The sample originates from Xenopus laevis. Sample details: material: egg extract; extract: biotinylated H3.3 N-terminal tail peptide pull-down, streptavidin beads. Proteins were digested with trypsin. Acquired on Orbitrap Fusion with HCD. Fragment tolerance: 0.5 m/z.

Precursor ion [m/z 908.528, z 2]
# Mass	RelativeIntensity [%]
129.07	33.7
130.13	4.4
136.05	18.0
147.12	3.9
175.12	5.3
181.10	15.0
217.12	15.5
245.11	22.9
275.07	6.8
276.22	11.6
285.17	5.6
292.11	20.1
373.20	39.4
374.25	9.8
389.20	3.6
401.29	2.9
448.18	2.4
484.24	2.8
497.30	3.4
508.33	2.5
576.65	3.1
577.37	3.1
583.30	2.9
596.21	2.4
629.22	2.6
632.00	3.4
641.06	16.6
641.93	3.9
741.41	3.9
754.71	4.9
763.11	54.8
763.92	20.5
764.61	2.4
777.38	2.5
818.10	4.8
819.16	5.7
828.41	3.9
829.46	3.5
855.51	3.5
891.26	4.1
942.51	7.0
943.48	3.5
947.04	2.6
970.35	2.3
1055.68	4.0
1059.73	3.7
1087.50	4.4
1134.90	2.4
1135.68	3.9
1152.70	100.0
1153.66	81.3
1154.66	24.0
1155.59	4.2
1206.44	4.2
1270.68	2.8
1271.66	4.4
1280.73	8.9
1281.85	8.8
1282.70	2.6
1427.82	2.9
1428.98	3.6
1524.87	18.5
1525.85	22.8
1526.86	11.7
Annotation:
175.12  y1
401.29  y3
741.41  y7
855.51  y8
942.51  y9
1055.68  y10
1152.70  y11
1280.73  y12
641.06  y12++
1427.82  y13
1524.87  y14
763.11  y14++
292.11  b2
389.20  b3
497.30  y4-NH3
1135.68  y11-NH3
275.07  b2-NH3
508.33  a4
1153.66  y11 iso1
1281.85  y12 iso1
Interpretation: YQPFKPLSNGGIIILR, probability 99%
Molecular formula: C86H138N22O21; Matched intensity: 50%; Bond coverage: 10 of 15; Source protein: 26S proteasome non-ATPase regulatory subunit 1 (psmd1.L, Q4V874); Measured neutral mass: 1815.041 Da; Order not fixed by the main ion series: Y1-Q2, G10-I13